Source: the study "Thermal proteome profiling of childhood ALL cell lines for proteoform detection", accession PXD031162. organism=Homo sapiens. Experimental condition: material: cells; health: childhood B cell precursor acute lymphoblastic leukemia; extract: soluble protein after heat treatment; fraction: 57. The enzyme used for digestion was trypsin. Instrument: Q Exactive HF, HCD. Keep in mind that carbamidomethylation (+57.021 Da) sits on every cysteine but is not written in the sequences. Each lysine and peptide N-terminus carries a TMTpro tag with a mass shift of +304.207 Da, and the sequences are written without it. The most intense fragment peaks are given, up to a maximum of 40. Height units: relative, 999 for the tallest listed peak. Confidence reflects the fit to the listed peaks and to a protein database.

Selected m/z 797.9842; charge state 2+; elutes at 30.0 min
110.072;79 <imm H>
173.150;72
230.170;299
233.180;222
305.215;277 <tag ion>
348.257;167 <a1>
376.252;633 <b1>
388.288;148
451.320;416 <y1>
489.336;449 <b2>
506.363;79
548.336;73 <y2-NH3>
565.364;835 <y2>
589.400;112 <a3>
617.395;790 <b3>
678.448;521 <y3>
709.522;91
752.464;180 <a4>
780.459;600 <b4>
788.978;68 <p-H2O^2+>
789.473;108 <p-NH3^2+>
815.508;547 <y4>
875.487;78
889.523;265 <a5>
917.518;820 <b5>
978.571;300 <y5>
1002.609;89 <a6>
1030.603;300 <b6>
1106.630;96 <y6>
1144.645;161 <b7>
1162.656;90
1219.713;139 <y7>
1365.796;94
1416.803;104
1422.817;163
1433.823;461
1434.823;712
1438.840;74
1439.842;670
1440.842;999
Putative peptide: ALQYHINK (almost certain, 99%)
Elemental formula: C61[13C]14H121N15[15N]4O18 | Precursor mass error: +3.2 ppm | Backbone bonds with an ion: 7 of 7 | Specificity: one end was not made by the enzyme | Order taken from the database: none